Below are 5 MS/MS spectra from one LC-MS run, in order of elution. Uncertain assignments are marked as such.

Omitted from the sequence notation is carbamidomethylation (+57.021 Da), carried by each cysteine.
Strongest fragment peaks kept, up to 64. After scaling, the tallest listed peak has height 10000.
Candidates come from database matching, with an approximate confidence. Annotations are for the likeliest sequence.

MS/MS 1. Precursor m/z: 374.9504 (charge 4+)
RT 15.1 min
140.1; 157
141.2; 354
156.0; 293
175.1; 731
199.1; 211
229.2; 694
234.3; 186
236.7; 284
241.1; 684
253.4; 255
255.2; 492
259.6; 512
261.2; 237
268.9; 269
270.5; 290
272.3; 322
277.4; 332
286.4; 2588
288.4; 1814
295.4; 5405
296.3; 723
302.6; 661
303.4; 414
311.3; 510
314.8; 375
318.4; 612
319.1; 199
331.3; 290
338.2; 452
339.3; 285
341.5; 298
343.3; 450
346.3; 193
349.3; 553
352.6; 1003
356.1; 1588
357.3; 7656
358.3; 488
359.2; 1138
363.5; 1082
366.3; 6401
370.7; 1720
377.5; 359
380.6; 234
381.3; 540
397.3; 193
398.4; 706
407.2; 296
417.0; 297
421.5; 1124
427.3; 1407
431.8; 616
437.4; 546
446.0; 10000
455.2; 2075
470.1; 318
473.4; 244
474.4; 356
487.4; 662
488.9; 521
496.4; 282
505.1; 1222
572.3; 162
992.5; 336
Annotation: -
Suggested sequence: not identified
Neutral mass: 1495.772 Da

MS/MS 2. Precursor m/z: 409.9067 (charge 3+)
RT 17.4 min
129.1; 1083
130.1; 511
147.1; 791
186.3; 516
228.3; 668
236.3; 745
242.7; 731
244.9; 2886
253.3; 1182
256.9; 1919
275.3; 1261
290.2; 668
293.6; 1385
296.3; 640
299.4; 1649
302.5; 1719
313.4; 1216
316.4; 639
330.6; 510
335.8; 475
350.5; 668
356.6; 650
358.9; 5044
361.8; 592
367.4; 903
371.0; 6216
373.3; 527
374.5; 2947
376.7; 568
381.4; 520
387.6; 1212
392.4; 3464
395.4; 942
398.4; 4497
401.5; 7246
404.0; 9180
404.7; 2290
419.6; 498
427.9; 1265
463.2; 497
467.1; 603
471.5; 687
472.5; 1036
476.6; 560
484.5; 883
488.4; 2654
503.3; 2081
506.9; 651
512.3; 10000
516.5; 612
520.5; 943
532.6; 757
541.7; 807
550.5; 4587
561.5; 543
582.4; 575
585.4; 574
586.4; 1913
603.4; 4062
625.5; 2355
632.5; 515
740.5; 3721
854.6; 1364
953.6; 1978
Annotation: y1-H2O = 129.1, y1 = 147.1, b6++ = 256.9, b3 = 299.4, y5++ = 302.5, b7++ = 313.4, y6++ = 358.9, b8++ = 361.8, p-H2O+++ = 404.0, y4-H2O = 488.4, b6 = 512.3, b11-H2O++ = 532.6, b11++ = 541.7, y5-H2O = 585.4, y5-NH3 = 586.4, y5 = 603.4, b7 = 625.5
Suggested sequence: LANAAALPM(ox)VLK, probability 25% or IANAAALPM(ox)VLK, probability 25% or something unlisted, probability 50%
Neutral mass: 1226.698 Da

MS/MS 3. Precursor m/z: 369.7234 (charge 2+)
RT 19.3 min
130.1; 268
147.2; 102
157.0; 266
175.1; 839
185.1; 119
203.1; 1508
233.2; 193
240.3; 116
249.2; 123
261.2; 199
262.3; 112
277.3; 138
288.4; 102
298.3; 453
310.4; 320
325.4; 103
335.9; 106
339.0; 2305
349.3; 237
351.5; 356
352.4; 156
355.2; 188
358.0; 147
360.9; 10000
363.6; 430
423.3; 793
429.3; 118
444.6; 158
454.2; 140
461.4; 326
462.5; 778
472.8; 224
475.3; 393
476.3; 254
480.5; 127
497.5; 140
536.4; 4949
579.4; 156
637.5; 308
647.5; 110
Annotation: -
Suggested sequence: unknown
Neutral mass: 737.432 Da

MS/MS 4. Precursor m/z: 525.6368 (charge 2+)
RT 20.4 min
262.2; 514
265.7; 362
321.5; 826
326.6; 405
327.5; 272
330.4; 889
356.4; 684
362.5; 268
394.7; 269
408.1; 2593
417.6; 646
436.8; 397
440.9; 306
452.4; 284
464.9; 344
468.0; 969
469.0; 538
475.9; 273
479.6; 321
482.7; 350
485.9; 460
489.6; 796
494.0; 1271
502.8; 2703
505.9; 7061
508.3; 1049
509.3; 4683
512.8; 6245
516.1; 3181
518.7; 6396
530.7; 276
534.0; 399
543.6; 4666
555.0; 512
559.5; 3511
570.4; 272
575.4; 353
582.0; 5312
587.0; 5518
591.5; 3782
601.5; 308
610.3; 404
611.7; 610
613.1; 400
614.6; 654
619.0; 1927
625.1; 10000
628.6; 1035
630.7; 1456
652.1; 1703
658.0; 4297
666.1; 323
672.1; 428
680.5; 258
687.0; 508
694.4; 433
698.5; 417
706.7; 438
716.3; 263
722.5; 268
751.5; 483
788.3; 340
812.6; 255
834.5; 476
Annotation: -
Suggested sequence: unidentified
Neutral mass: 1049.259 Da

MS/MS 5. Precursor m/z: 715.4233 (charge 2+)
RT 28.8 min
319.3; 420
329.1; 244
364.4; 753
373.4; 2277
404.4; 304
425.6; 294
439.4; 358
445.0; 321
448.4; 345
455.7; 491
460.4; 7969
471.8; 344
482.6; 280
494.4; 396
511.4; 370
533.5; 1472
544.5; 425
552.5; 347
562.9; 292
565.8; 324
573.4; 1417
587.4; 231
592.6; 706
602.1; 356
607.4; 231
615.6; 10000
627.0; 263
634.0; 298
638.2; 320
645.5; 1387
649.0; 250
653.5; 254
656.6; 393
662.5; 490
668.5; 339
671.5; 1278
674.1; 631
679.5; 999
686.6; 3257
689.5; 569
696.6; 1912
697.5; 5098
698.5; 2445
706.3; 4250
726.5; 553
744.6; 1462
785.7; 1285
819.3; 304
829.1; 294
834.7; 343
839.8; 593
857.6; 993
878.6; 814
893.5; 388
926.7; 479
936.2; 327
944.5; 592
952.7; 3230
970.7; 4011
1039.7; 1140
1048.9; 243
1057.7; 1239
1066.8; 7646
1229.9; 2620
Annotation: -
Suggested sequence: unidentified
Neutral mass: 1428.832 Da

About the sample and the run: Species of origin: Arabidopsis thaliana. Conditions of this sample: material: cell suspension culture; strain: PSB-D. Digested with trypsin. Analysis was carried out on LTQ Orbitrap Velos. Fragment tolerance: 0.5 m/z.